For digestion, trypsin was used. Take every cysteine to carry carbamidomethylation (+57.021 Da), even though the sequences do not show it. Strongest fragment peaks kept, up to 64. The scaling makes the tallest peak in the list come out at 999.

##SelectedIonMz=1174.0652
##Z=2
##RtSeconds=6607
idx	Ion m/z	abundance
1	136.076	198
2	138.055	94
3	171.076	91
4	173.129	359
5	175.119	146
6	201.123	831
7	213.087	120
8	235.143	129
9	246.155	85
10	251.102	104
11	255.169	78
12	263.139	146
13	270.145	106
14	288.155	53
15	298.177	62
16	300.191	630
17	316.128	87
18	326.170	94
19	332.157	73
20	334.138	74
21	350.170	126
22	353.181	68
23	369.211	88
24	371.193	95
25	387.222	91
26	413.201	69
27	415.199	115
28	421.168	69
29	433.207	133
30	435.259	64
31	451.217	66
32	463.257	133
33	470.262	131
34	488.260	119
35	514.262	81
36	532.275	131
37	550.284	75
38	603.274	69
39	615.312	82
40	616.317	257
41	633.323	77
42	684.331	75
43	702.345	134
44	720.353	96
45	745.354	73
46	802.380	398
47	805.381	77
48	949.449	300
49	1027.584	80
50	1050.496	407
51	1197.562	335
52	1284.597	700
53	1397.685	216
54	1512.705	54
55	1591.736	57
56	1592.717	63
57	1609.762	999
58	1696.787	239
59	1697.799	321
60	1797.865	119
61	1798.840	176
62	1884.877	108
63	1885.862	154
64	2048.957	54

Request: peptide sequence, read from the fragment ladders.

Precursor m/z = 1174.0652, charge = 2+, neutral mass = 2346.116 Da.

y ions, from the C-terminus, starting at water plus a proton (19.018):
y1 175.119: +156.101 = R
y2 246.155: +71.036 = A
y4 488.260: +242.105 = a gap that fits N + Q (order open)
y5 616.317: +128.057 = Q
y6 745.354: +129.037 = E
y7 802.380: +57.026 = G
y8 949.449: +147.069 = F
y9 1050.496: +101.047 = T
y10 1197.562: +147.066 = F
y11 1284.597: +87.035 = S
y12 1397.685: +113.088 = L/I
y13 1512.705: +115.020 = D
y14 1609.762: +97.057 = P
y15 1696.787: +87.025 = S
y17 1884.877: +188.090 = a gap that fits S + T (order open)
From the end of the y ladder to the whole peptide (MH+): 462.25 = a stretch of undetermined residues

Reading from the N-terminal end, the b series starts at a proton (1.007):
b2 201.123: +200.116 = a gap that fits L/I + S, or T + V (order open)
b3 300.191: +99.068 = V
b4 463.257: +163.066 = Y
b5 550.284: +87.027 = S

The complement of y 1696.787 lies 101.06 from b 550.284: T

The steps fix [gap 200.116]VYSTSPDLSFTFGEQ[gap 242.105]AR, where a mass stands for residues that they leave open. Each L may be isoleucine.

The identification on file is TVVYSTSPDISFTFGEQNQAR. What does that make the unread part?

Gap 200.116 -> TV (200.116)
Gap 242.105 -> NQ (242.102)
Peptide mass: 2346.113 Da (calculated).

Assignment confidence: very high, 99%
Peak annotations:
mz,ion
136.08,immonium Y
173.13,a2+
175.12,y1+
201.12,b2+
213.09,internal PD
235.14,internal VY-CO
246.16,y2+
251.10,internal YS
263.14,internal VY
300.19,b3+
316.13,internal FGE-H2O
326.17,internal PDI
334.14,internal FGE
350.17,internal VYS
413.20,internal SPDI
435.26,a4+
451.22,internal VYST
463.26,b4+
488.26,y4+
532.28,b5-H2O+
550.28,b5+
616.32,y5+
633.32,b6-H2O+
720.35,b7-H2O+
745.35,y6+
802.38,y7+
805.38,y14++
949.45,y8+
1050.50,y9+
1197.56,y10+
1284.60,y11+
1397.69,y12+
1512.71,y13+
1591.74,y14-H2O+
1592.72,y14-NH3+
1609.76,y14+
1696.79,y15+
1697.80,y15+ 13C
1797.87,y16+
1884.88,y17+